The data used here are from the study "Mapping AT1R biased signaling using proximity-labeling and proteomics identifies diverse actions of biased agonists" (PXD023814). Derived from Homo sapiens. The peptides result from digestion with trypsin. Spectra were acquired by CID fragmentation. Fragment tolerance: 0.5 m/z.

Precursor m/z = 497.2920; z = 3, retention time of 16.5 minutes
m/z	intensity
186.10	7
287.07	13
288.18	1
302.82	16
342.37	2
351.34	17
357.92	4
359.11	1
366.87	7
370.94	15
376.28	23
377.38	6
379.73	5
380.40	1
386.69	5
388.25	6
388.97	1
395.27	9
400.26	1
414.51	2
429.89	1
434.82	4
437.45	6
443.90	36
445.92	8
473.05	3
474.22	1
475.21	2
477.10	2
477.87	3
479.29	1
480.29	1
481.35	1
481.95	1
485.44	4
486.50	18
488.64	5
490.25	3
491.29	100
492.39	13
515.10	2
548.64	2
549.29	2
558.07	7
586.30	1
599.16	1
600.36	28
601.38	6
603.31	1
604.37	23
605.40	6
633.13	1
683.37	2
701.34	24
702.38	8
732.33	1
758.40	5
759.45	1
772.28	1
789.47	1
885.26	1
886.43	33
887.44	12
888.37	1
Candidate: (tmt)-EQITGQIDK(tmt)
Certainty: confident, 99%
Mods: a TMT 6/10/11-plex tag on the N-terminus and a TMT 6/10/11-plex tag on K9; Precursor error: -0.8 ppm; Order taken from the database: E1-I3
Peak annotations:
376.28	y1
491.29	y2
604.37	y3
302.82	y3^2
366.87	y4^2
789.47	y5
395.27	y5^2
445.92	y6^2
600.36	b3
701.34	b4
351.34	b4^2
758.40	b5
379.73	b5^2
886.43	b6
443.90	b6^2
342.37	b4-H2O^2
370.94	b5-H2O^2
434.82	b6-H2O^2
377.38	y1 13C
492.39	y2 13C
601.38	b3 13C
605.40	y3 13C
702.38	b4 13C
759.45	b5 13C
887.44	b6 13C